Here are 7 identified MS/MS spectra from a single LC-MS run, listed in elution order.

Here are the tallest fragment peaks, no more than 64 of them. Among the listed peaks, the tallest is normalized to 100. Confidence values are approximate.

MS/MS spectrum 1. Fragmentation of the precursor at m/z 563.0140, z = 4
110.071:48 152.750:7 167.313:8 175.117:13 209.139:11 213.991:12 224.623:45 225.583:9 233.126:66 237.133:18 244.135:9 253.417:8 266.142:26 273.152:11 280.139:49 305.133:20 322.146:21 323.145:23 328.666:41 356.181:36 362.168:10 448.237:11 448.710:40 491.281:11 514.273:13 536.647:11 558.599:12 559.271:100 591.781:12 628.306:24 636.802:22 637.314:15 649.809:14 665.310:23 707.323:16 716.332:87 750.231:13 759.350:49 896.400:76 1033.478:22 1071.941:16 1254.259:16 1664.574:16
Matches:
  HVHGQPYTGPAAHHMNNPQR (99%)
Matched intensity: 57%; Cleavages seen: 11 of 19
Labelled peaks:
110.071 48 immonium H
152.750 7 unassigned
167.313 8 unassigned
175.117 13 y1
209.139 11 a2
213.991 12 unassigned
224.623 45 unassigned
225.583 9 unassigned
233.126 66 unassigned
237.133 18 b2
244.135 9 unassigned
253.417 8 unassigned
266.142 26 unassigned
273.152 11 unassigned
280.139 49 b5^2
305.133 20 unassigned
322.146 21 unassigned
323.145 23 int HGQ
328.666 41 b6^2
356.181 36 b3-H2O
362.168 10 int PYT
448.237 11 unassigned
448.710 40 y7^2
491.281 11 unassigned
514.273 13 y4
536.647 11 unassigned
558.599 12 unassigned
559.271 100 b5
591.781 12 unassigned
628.306 24 y5
636.802 22 y11^2
637.314 15 unassigned
649.809 14 unassigned
665.310 23 y12^2
707.323 16 y13-NH3^2
716.332 87 unassigned
750.231 13 unassigned
759.350 49 y6
896.400 76 y7
1033.478 22 y8
1071.941 16 unassigned
1254.259 16 unassigned
1664.574 16 unassigned

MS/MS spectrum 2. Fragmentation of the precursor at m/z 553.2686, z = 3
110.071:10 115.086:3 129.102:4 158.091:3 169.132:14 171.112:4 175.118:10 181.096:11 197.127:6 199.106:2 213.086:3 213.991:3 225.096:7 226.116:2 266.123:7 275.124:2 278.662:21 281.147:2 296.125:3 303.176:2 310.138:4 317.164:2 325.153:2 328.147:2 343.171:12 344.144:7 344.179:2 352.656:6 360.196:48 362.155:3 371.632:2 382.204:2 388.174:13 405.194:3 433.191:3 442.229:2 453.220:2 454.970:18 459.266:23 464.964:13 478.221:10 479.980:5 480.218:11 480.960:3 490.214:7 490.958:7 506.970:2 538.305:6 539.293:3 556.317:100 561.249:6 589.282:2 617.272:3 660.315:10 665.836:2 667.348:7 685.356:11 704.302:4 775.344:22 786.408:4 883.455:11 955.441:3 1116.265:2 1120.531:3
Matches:
  ASHHQVDPTEPVGGAR (99%)
Matched intensity: 81%; Cleavages seen: 11 of 15
Labelled peaks:
110.071 10 immonium H
115.086 3 unassigned
129.102 4 unassigned
158.091 3 y1-NH3
169.132 14 int PV-CO
171.112 4 int PT-CO
175.118 10 y1
181.096 11 int PT-H2O
197.127 6 int PV
199.106 2 int PT
213.086 3 int DP
213.991 3 unassigned
225.096 7 int SH
226.116 2 unassigned
266.123 7 int HQ
275.124 2 int HH
278.662 21 y6^2
281.147 2 unassigned
296.125 3 unassigned
303.176 2 y3
310.138 4 int PTE-H2O
317.164 2 unassigned
325.153 2 unassigned
328.147 2 int PTE
343.171 12 y4-NH3
344.144 7 int SHH-H2O
344.179 2 unassigned
352.656 6 unassigned
360.196 48 y4
362.155 3 int SHH
371.632 2 unassigned
382.204 2 int PVGGA
388.174 13 b7^2
405.194 3 a4
433.191 3 b4
442.229 2 y9^2
453.220 2 unassigned
454.970 18 unassigned
459.266 23 y5
464.964 13 unassigned
478.221 10 b9-H2O^2
479.980 5 unassigned
480.218 11 int HQVD
480.960 3 unassigned
490.214 7 int SHHQ
490.958 7 unassigned
506.970 2 unassigned
538.305 6 unassigned
539.293 3 y6-NH3
556.317 100 y6
561.249 6 b5
589.282 2 unassigned
617.272 3 unassigned
660.315 10 b6
665.836 2 unassigned
667.348 7 y7-H2O
685.356 11 y7
704.302 4 unassigned
775.344 22 b7
786.408 4 y8
883.455 11 y9
955.441 3 b9-H2O
1116.265 2 unassigned
1120.531 3 unassigned

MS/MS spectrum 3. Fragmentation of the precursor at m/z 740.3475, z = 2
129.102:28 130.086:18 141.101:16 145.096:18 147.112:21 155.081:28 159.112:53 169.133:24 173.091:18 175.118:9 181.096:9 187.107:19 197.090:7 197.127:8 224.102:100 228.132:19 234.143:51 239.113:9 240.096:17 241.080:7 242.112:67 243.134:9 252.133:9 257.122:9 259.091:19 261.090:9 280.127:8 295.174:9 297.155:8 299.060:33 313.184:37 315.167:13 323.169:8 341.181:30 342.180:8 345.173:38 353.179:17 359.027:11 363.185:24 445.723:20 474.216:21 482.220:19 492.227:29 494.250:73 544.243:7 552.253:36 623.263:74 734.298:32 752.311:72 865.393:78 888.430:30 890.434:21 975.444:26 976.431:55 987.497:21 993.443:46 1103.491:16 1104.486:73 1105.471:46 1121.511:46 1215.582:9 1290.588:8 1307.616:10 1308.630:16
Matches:
  ATSVQQIEMEESK (99%)
Matched intensity: 66%; Cleavages seen: 10 of 12
Labelled peaks:
129.102 28 y1-H2O
130.086 18 y1-NH3
141.101 16 unassigned
145.096 18 a2
147.112 21 y1
155.081 28 b2-H2O
159.112 53 int SV-CO
169.133 24 unassigned
173.091 18 b2
175.118 9 unassigned
181.096 9 unassigned
187.107 19 int SV
197.090 7 unassigned
197.127 8 unassigned
224.102 100 unassigned
228.132 19 int VQ
234.143 51 y2
239.113 9 unassigned
240.096 17 unassigned
241.080 7 int EE-H2O
242.112 67 b3-H2O
243.134 9 int IE
252.133 9 unassigned
257.122 9 int QQ
259.091 19 int EE
261.090 9 int EM
280.127 8 unassigned
295.174 9 unassigned
297.155 8 int SVQ-H2O
299.060 33 unassigned
313.184 37 unassigned
315.167 13 int SVQ
323.169 8 unassigned
341.181 30 b4-H2O
342.180 8 unassigned
345.173 38 y3-H2O
353.179 17 unassigned
359.027 11 unassigned
363.185 24 y3
445.723 20 unassigned
474.216 21 y4-H2O
482.220 19 unassigned
492.227 29 y4
494.250 73 unassigned
544.243 7 unassigned
552.253 36 y9-H2O^2
623.263 74 y5
734.298 32 y6-H2O
752.311 72 y6
865.393 78 y7
888.430 30 unassigned
890.434 21 unassigned
975.444 26 y8-H2O
976.431 55 y8-NH3
987.497 21 unassigned
993.443 46 y8
1103.491 16 y9-H2O
1104.486 73 y9-NH3
1105.471 46 unassigned
1121.511 46 y9
1215.582 9 unassigned
1290.588 8 y11-NH3
1307.616 10 y11
1308.630 16 y11+i

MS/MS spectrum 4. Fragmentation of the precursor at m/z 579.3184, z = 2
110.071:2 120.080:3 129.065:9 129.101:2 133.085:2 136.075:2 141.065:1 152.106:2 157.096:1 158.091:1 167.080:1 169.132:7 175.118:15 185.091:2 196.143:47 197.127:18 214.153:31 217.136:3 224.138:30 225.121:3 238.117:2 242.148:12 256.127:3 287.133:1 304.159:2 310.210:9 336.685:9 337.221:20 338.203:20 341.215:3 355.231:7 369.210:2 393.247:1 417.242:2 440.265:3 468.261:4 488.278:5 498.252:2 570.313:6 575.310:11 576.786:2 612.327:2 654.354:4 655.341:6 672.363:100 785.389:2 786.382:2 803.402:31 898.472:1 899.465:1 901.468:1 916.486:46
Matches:
  QIIMPSAIER (99%)
Matched intensity: 77%; Cleavages seen: 8 of 9
Labelled peaks:
110.071 2 unassigned
120.080 3 unassigned
129.065 9 unassigned
129.101 2 unassigned
133.085 2 unassigned
136.075 2 unassigned
141.065 1 unassigned
152.106 2 unassigned
157.096 1 int PS-CO
158.091 1 y1-NH3
167.080 1 int PS-H2O
169.132 7 unassigned
175.118 15 y1
185.091 2 int PS
196.143 47 unassigned
197.127 18 unassigned
214.153 31 a2
217.136 3 unassigned
224.138 30 b2-H2O
225.121 3 b2-NH3
238.117 2 int PSA-H2O
242.148 12 b2
256.127 3 int PSA
287.133 1 y2-NH3
304.159 2 y2
310.210 9 unassigned
336.685 9 y6^2
337.221 20 b3-H2O
338.203 20 b3-NH3
341.215 3 unassigned
355.231 7 b3
369.210 2 int PSAI
393.247 1 unassigned
417.242 2 y3
440.265 3 unassigned
468.261 4 b4-H2O
488.278 5 y4
498.252 2 int PSAIE
570.313 6 prec-H2O^2
575.310 11 y5
576.786 2 unassigned
612.327 2 unassigned
654.354 4 y6-H2O
655.341 6 y6-NH3
672.363 100 y6
785.389 2 y7-H2O
786.382 2 y7-NH3
803.402 31 y7
898.472 1 y8-H2O
899.465 1 y8-NH3
901.468 1 unassigned
916.486 46 y8

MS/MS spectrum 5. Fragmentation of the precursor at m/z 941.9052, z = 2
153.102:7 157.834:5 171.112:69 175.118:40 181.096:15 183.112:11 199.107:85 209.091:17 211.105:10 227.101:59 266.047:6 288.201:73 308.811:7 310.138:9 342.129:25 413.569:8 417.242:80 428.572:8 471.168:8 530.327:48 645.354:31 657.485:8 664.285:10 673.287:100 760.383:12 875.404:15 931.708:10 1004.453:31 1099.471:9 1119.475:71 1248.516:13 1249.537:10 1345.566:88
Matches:
  (pyro)-QVEPTPEDEDDDIELR (99%)
Matched intensity: 91%; Cleavages seen: 12 of 15
Labelled peaks:
153.102 7 unassigned
157.834 5 unassigned
171.112 69 int PT-CO
175.118 40 y1
181.096 15 int PT-H2O
183.112 11 a2
199.107 85 int PT
209.091 17 int EP-H2O
211.105 10 b2
227.101 59 int EP
266.047 6 unassigned
288.201 73 y2
308.811 7 unassigned
310.138 9 unassigned
342.129 25 int PED
413.569 8 unassigned
417.242 80 y3
428.572 8 unassigned
471.168 8 int PEDE
530.327 48 y4
645.354 31 y5
657.485 8 unassigned
664.285 10 y11-H2O^2
673.287 100 y11^2
760.383 12 y6
875.404 15 y7
931.708 10 unassigned
1004.453 31 y8
1099.471 9 unassigned
1119.475 71 y9
1248.516 13 y10
1249.537 10 unassigned
1345.566 88 y11

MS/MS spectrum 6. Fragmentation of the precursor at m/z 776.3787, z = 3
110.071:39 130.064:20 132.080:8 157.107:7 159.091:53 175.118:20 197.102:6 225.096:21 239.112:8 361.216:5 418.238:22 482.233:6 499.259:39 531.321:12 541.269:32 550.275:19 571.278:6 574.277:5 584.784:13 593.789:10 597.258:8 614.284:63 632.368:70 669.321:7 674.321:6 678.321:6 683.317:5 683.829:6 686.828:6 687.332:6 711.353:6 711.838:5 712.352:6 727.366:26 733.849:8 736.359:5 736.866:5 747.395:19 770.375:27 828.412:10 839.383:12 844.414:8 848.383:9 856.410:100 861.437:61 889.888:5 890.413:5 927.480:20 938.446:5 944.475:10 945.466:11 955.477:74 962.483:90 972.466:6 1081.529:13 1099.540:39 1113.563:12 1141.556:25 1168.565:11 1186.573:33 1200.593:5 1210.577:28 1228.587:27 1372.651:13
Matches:
  RQVDDLEVWSHTNDTIGSVR (99%)
Matched intensity: 92%; Cleavages seen: 15 of 19
Labelled peaks:
110.071 39 immonium H
130.064 20 unassigned
132.080 8 unassigned
157.107 7 y1-H2O
159.091 53 immonium W
175.118 20 y1
197.102 6 int SH-CO
225.096 21 int SH
239.112 8 int HT
361.216 5 y3
418.238 22 y4
482.233 6 b4-NH3
499.259 39 b4
531.321 12 y5
541.269 32 y10-H2O^2
550.275 19 y10^2
571.278 6 b9^2
574.277 5 unassigned
584.784 13 y11-H2O^2
593.789 10 y11^2
597.258 8 b5-NH3
614.284 63 b5
632.368 70 y6
669.321 7 unassigned
674.321 6 b11-H2O^2
678.321 6 y12-NH3^2
683.317 5 unassigned
683.829 6 unassigned
686.828 6 y12^2
687.332 6 y12^2+i
711.353 6 unassigned
711.838 5 unassigned
712.352 6 unassigned
727.366 26 b6
733.849 8 b12^2
736.359 5 y13^2
736.866 5 y13^2+i
747.395 19 y7
770.375 27 prec-H2O^3
828.412 10 a7
839.383 12 b7-NH3
844.414 8 y8-NH3
848.383 9 b14^2
856.410 100 b7
861.437 61 y8
889.888 5 unassigned
890.413 5 unassigned
927.480 20 a8
938.446 5 b8-NH3
944.475 10 y9-H2O
945.466 11 unassigned
955.477 74 b8
962.483 90 y9
972.466 6 unassigned
1081.529 13 y10-H2O
1099.540 39 y10
1113.563 12 a9
1141.556 25 b9
1168.565 11 y11-H2O
1186.573 33 y11
1200.593 5 a10
1210.577 28 b10-H2O
1228.587 27 b10
1372.651 13 y12

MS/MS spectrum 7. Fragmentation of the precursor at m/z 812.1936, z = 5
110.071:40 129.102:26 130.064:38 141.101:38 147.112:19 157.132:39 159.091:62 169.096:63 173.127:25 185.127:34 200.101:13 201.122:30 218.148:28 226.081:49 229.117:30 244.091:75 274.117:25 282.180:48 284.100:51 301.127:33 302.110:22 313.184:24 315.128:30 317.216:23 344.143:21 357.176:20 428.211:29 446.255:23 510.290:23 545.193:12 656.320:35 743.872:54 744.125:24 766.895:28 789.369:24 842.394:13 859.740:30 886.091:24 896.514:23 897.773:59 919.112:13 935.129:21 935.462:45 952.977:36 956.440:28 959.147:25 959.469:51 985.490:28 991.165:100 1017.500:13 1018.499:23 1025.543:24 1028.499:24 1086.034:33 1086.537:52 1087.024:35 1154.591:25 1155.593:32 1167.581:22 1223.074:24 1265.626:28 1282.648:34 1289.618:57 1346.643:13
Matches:
  IAQDLDWNEPALIDQYHEGLSDHIQEELSHLEVAK selected as M+1 (90%)
Matched intensity: 69%; Cleavages seen: 21 of 34
Labelled peaks:
110.071 40 immonium H
129.102 26 y1-H2O
130.064 38 unassigned
141.101 38 int PA-CO
147.112 19 y1
157.132 39 a2
159.091 62 immonium W
169.096 63 int PA
173.127 25 unassigned
185.127 34 b2
200.101 13 int AQ
201.122 30 y2-NH3
218.148 28 y2
226.081 49 unassigned
229.117 30 int DL
244.091 75 int QD
274.117 25 int DW-CO
282.180 48 int PAL
284.100 51 unassigned
301.127 33 int WN
302.110 22 int DW
313.184 24 b3
315.128 30 int AQD
317.216 23 y3
344.143 21 int DLD
357.176 20 int QDL
428.211 29 b4
446.255 23 y4
510.290 23 int PALID
545.193 12 int DWNE
656.320 35 b6
743.872 54 unassigned
744.125 24 unassigned
766.895 28 y13^2
789.369 24 unassigned
842.394 13 b7
859.740 30 y22^3
886.091 24 unassigned
896.514 23 y8
897.773 59 unassigned
919.112 13 unassigned
935.129 21 y24^3
935.462 45 y24^3+i
952.977 36 y17^2
956.440 28 b8
959.147 25 unassigned
959.469 51 unassigned
985.490 28 unassigned
991.165 100 y26^3
1017.500 13 y18^2
1018.499 23 unassigned
1025.543 24 y9
1028.499 24 unassigned
1086.034 33 y19^2
1086.537 52 y19^2+i
1087.024 35 unassigned
1154.591 25 y10
1155.593 32 y10+i
1167.581 22 unassigned
1223.074 24 y21-NH3^2
1265.626 28 y11-NH3
1282.648 34 y11
1289.618 57 unassigned
1346.643 13 unassigned

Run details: Origin (species): Homo sapiens. Tandem mass spectra were obtained by HCD.